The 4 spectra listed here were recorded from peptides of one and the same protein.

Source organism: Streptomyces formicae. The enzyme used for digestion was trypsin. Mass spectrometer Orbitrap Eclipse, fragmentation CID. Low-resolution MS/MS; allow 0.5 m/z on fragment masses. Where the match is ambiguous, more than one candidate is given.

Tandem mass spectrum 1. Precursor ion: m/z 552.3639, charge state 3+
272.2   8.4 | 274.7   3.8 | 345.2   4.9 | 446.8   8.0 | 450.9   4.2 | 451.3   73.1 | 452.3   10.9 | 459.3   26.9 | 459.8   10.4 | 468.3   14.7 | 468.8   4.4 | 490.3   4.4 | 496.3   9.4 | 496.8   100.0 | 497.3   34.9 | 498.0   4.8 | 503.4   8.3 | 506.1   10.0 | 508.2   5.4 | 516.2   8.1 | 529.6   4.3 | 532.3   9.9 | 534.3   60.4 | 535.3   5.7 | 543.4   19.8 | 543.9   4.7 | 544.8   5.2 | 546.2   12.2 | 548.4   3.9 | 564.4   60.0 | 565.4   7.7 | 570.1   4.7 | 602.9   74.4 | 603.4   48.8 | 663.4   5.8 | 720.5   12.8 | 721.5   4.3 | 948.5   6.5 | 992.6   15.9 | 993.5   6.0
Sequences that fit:
1. [+304.2071]-FLGLTVGVIK[+304.2071] | secure, 99%
Annotated peaks: b7++ 496.8; b9++ or y9++ 602.9; y1+ 451.3; y2+ 564.4; b6-H2O++ 459.3; b7+ 992.6; b6++ 468.3; y4+ 720.5; y8++ or b8++ 546.2; b7+ M+1 993.5; y3+ 663.4; y4+ M+1 721.5

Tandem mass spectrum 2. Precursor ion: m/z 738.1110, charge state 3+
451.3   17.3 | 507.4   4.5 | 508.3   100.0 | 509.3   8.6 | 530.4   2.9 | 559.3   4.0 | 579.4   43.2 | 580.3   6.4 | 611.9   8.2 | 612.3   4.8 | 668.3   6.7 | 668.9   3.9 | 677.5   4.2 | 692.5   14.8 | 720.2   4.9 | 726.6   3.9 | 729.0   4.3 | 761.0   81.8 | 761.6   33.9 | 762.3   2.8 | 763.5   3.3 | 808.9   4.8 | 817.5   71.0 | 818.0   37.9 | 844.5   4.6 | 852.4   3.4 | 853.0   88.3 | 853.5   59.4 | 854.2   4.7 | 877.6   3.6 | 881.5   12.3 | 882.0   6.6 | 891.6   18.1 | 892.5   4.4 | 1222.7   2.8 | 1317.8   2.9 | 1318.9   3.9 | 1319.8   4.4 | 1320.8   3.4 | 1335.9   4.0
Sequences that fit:
1. [+304.2071]-TLSATLPAYLNALAGK[+304.2071] | secure, 99%
Annotated peaks: y2+ 508.3; b14++ 853.0; b12++ 761.0; b13++ 817.5; y3+ 579.4; b6+ 891.6; y1+ 451.3; y4+ 692.5; b15++ 881.5; y2+ M+1 509.3; b9++ 611.9; b10++ 668.3; y3+ M+1 580.3; b6+ M+1 892.5; b4+ 677.5; b10+ 1335.9; y6+ 877.6; y5+ 763.5; b10-H2O+ 1317.8; b8++ 530.4; b9+ 1222.7

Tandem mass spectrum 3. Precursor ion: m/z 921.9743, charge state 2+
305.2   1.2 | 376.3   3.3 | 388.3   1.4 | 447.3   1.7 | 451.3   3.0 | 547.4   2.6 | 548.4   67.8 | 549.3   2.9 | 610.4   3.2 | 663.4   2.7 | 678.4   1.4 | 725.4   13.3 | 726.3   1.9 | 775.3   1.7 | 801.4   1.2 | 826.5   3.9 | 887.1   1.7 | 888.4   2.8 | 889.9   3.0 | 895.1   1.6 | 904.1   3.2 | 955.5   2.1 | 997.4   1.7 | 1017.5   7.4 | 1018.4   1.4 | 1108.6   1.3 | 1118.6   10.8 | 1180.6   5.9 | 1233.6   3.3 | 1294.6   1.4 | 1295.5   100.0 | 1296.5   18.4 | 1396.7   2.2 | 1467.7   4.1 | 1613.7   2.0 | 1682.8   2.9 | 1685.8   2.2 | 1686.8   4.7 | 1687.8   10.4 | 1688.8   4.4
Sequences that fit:
1. [+304.2071]-AAYDYEYDPK[+304.2071] | secure, 99%
Annotated peaks: b8+ 1295.5; y2+ 548.4; b8+ M+1 1296.5; b4+ 725.4; y6+ 1118.6; b6+ 1017.5; b7+ 1180.6; y9+ 1467.7; y4+ 826.5; y7+ 1233.6; b1+ 376.3; b3+ 610.4; y1+ 451.3; y2+ M+1 549.3; b5+ 888.4; y3+ 663.4; y8+ 1396.7; y5+ 955.5; b4+ M+1 726.3; b2+ 447.3; b6+ M+1 1018.4

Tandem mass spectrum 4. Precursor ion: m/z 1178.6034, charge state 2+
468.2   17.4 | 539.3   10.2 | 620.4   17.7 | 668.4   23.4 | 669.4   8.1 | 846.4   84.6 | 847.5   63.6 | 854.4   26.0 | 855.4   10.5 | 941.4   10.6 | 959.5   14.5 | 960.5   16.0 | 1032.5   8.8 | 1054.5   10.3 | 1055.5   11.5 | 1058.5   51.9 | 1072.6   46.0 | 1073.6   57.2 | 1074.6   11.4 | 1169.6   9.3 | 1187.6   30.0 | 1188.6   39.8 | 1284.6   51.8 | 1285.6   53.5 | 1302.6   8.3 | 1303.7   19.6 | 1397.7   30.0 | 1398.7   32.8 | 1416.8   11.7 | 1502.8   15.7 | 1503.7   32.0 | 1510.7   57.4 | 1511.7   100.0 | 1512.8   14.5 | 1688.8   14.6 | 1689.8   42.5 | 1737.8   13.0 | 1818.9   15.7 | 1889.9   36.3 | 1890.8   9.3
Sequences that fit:
1. [+304.2071]-YAEGESLDDLLPEAFGAVR | secure, 99%
Annotated peaks: y8+ 846.4; b11+ 1510.7; b9+ 1284.6; y10+ 1072.6; y13-NH3+ 1398.7; b10+ 1397.7; y11+ 1187.6; b5+ 854.4; b3+ 668.4; y6+ 620.4; b1+ 468.2; y14+ 1502.8; y16+ 1688.8; y9+ 959.5; y10-NH3+ 1055.5; b6+ 941.4; b5+ M+1 855.4; b7+ 1054.5; b2+ 539.3; b8+ 1169.6; y12+ 1302.6; b3+ M+1 669.4

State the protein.
Protein translocase subunit SecA (secA, A0A291QH65).

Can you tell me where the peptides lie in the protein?
YAEGESLDDLLPEAFGAVR (77-95), TLSATLPAYLNALAGK (132-147), FLGLTVGVIK (172-181), AAYDYEYDPK (293-302).

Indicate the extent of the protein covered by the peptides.
They account for 55 of the protein's 927 residues (6%).